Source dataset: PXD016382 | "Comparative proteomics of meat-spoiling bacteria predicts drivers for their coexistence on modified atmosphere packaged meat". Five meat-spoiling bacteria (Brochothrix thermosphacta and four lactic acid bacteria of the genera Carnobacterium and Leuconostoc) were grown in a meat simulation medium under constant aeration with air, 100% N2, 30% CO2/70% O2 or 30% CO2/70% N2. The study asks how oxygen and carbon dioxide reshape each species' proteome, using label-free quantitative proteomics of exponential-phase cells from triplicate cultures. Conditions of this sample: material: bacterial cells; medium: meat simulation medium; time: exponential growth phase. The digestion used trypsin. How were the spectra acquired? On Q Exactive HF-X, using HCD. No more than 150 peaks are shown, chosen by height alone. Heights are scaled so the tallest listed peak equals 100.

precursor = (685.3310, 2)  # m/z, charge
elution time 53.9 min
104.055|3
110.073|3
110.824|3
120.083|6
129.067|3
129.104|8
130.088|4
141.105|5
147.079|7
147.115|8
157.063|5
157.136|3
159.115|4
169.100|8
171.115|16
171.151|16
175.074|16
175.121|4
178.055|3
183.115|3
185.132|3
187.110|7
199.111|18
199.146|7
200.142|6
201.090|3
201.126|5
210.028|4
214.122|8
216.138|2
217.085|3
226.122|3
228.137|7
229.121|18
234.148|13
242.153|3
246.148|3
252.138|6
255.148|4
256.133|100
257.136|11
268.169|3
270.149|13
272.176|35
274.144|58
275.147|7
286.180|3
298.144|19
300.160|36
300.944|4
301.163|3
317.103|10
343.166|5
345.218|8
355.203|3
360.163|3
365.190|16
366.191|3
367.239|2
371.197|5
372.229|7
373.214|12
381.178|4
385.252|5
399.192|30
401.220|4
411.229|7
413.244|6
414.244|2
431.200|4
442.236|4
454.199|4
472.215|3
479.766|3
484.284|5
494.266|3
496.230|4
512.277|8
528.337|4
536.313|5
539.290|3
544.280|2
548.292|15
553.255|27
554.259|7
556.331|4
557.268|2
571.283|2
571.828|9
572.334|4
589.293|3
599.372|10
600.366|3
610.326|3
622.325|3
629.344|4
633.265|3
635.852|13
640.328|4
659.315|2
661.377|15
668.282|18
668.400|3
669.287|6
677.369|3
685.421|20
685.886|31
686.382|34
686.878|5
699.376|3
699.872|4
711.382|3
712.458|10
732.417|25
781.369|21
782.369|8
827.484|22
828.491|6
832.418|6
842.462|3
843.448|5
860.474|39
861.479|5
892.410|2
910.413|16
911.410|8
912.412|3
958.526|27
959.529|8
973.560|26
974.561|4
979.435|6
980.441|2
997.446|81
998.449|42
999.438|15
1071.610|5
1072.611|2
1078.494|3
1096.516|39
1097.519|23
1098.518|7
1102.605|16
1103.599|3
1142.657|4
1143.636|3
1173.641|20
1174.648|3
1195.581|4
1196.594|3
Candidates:
  SSVVSELDGMMSK (confidence 99%)
Monoisotopic mass: 1368.6265 Da
Error: +15.3 ppm
Backbone bonds with an ion: 11 of 12
Protein: Signal peptide peptidase SppA (sppA, A0A2R7ZZX1)
Order not fixed by the main ion series: none
Labelled peaks:
- 256.13: b3-H2O+
- 997.45: y9+
- 274.14: b3+
- 998.45: y9+ M+1
- 1096.52: y10+
- 553.26: y5+
- 1097.52: y10+ M+1
- 781.37: y7+
- 668.28: y6+
- 175.07: b2+
- 910.41: y8+
- 365.19: y3+
- 234.15: y2+
- 373.21: b4+
- 257.14: b3-H2O+ M+1
- 345.22: a4+
- 911.41: y8+ M+1
- 147.12: y1+
- 782.37: y7+ M+1
- 129.10: y1-H2O+
- 275.15: b3+ M+1
- 1098.52: y10+ M+2
- 147.08: a2+
- 554.26: y5+ M+1
- 979.44: y9-H2O+
- 669.29: y6+ M+1
- 157.06: b2-H2O+
- 1195.58: y11+
- 496.23: y4+
- 130.09: y1-NH3+
- 442.24: b5-H2O+
- 286.18: int(SVV)
- 104.06: Imm-M
- 246.15: a3+
- 355.20: b4-H2O+
- 912.41: y8+ M+2
- 589.29: b6+
- 366.19: y3+ M+1
- 1196.59: y11+ M+1
- 268.17: int(SVV-H2O)
- 571.28: b6-H2O+
- 980.44: y9-H2O+ M+1
- 892.41: y8-H2O+
- 216.14: y2-H2O+